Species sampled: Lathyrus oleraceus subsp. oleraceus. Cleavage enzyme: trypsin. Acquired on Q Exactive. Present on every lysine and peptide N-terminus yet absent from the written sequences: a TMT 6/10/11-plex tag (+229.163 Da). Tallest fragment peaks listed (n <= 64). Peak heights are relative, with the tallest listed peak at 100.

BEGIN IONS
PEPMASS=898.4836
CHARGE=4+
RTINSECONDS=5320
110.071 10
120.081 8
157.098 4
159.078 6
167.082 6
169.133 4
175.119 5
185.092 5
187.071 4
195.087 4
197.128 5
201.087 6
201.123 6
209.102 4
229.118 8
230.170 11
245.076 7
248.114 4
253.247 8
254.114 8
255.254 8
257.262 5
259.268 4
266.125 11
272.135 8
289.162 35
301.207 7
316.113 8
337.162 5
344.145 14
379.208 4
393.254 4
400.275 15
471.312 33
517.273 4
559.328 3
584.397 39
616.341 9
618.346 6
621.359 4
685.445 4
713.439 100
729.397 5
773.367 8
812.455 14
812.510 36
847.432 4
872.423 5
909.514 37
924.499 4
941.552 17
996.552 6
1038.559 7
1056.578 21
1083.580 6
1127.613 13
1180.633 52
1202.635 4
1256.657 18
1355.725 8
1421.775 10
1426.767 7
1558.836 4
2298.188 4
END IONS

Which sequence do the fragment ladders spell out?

The precursor appears at m/z 898.4836 with charge 4+; its neutral mass is 3589.905 Da.

Reading from the C-terminal end, the y series starts at water plus a proton (19.018):
y1 175.119: +156.101 = R
y2 289.162: +114.043 = N
y4 517.273: +228.111 = a gap that could be D + L/I, or E + V, or M + P
y5 616.341: +99.068 = V
y7 812.455: +196.114 = a gap that could be P + V
y8 909.514: +97.059 = P
y9 996.552: +87.038 = S
y10 1083.580: +87.028 = S
y11 1180.633: +97.053 = P
y 1421.775: +241.142 = a gap that could be L/I + Q
y 1558.836: +137.061 = H
Difference between MH+ and the last y ion: 2032.08 = a gap that this step does not resolve

b series from the N-terminal end, starting value H+ (1.007):
b1 301.207: +300.200 = A with the terminal +229.16
b2 400.275: +99.068 = V
b3 471.312: +71.037 = A
b4 584.397: +113.085 = L/I
b5 713.439: +129.042 = E
b6 812.510: +99.071 = V
b7 941.552: +129.042 = E
b8 1056.578: +115.026 = D
b9 1127.613: +71.035 = A
b10 1256.657: +129.044 = E
b11 1355.725: +99.068 = V
b12 1426.767: +71.042 = A
b 2298.188: +871.421 = a gap that this step does not resolve

Across the two ladders, b 1426.767 to the complement of y 1558.836: 606.32 = a gap that this step does not resolve
Across the two ladders, b 2298.188 to the complement of y 1421.775: 128.04 = a gap that could be Q, or A + G
Across the two ladders, b 2298.188 to the complement of y 1180.633: 113.10 = L/I

So far the sequence reads AVALEVEDAEVA[606.32 Da]H[128.04 Da]LPSSP[196.114 Da]V[228.111 Da]NR, with masses in place of the unread parts. I and L are not distinguished.

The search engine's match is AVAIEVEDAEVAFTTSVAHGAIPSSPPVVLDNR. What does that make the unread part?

FTTSVA weighs 606.301, for the gap of 606.32.
GA weighs 128.059, for the gap of 128.04.
PV weighs 196.121, for the gap of 196.114.
LD weighs 228.111, for the gap of 228.111.
Whole peptide: calculated 3589.883 Da, measured 3589.905.

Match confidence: 0.99
Peaks accounted for: 110.07 (imm(H)), 120.08 (imm(F)), 157.10 (internal PS-CO), 159.08 (internal DA-CO), 167.08 (internal PS-H2O), 169.13 (internal PV-CO), 175.12 (y1), 185.09 (internal PS), 187.07 (internal DA), 195.09 (internal HG), 197.13 (internal PV), 201.09 (internal AE), 201.12 (internal EV-CO), 209.10 (internal AH), 229.12 (internal EV), 230.17 (cleaved tag), 245.08 (internal ED), 266.13 (internal AHG), 272.14 (y2-NH3), 289.16 (y2), 301.21 (b1), 316.11 (internal EDA), 337.16 (internal AHGA), 344.15 (internal VED), 379.21 (internal HGAI), 400.28 (b2), 471.31 (b3), 517.27 (y4), 584.40 (b4), 616.34 (y5), 621.36 (internal PPVVLD), 685.45 (a5), 713.44 (b5), 812.46 (y7), 812.51 (b6), 909.51 (y8), 941.55 (b7), 996.55 (y9), 1038.56 (b8-H2O), 1056.58 (b8), 1083.58 (y10), 1127.61 (b9), 1180.63 (y11), 1256.66 (b10), 1355.73 (b11), 1421.78 (y14), 1426.77 (b12), 1558.84 (y15), 2298.19 (b21)